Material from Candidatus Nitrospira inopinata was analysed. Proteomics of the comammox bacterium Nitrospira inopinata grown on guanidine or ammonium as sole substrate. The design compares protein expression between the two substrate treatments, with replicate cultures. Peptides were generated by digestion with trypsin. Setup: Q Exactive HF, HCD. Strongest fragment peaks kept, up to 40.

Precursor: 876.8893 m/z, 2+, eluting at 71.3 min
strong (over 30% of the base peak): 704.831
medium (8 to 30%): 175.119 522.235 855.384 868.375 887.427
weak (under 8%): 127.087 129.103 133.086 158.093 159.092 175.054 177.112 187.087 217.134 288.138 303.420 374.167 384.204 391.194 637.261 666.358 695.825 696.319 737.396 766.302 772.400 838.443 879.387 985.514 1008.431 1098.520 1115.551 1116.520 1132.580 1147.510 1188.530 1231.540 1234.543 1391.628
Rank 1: [Carbamyl]-WDPFRELEDMSER
Match confidence: fairly high
Modified residues: carbamylation on the N-terminus | Theoretical neutral mass: 1751.7573 Da | Precursor mass error: +3.8 ppm | Explained intensity: 68% | Cleavages seen: 8 of 12 | Source protein: Heat shock protein, Hsp20 family (NITINOP_2324, A0A0S4KVD4) | Location: 6-18 | Measured neutral mass: 1751.764 Da
Peak labels:
| m/z | ion |
|---|---|
| 158.093 | y1-NH3 |
| 159.092 | immonium W |
| 175.119 | y1 |
| 374.167 | y3-NH3 |
| 391.194 | y3 |
| 522.235 | y4 |
| 637.261 | y5 |
| 695.825 | y11-H2O^2+ |
| 696.319 | y11-NH3^2+ |
| 704.831 | y11^2+ |
| 766.302 | y6 |
| 772.400 | internal PFRELE |
| 868.375 | precursor-NH3^2+ |
| 879.387 | y7 |
| 1008.431 | y8 |
| 1116.520 | b8 |
| 1147.510 | y9-NH3 |
| 1231.540 | b9 |
| 1391.628 | y11-NH3 |